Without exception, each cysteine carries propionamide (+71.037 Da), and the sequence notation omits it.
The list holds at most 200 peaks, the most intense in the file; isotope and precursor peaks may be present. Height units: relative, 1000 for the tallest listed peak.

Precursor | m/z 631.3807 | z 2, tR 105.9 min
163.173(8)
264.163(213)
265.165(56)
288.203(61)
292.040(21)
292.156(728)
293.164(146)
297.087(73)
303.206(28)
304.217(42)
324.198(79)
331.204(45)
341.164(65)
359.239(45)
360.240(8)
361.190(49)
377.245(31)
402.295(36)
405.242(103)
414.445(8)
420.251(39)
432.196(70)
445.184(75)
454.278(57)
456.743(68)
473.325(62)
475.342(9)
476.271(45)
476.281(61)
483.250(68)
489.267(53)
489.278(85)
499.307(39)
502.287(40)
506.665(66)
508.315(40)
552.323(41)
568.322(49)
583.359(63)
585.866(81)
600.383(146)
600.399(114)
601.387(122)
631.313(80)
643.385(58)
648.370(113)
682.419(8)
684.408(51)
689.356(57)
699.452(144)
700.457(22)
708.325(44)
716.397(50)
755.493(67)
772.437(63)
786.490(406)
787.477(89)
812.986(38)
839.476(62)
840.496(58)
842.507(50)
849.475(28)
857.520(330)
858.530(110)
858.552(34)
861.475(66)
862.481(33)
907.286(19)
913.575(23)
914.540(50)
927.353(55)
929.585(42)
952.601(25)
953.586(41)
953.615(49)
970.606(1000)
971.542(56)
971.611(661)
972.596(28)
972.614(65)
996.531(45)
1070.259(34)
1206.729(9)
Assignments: no assignments
Top candidate: not identified
Measured neutral mass: 1260.747 Da

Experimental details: The analysed material came from Homo sapiens. Sample conditions: material: cerebral cortex; clinical group: Alzheimer disease; extract: sarkosyl-insoluble fraction. Digestion protease: trypsin. Spectra were acquired on timsTOF Pro.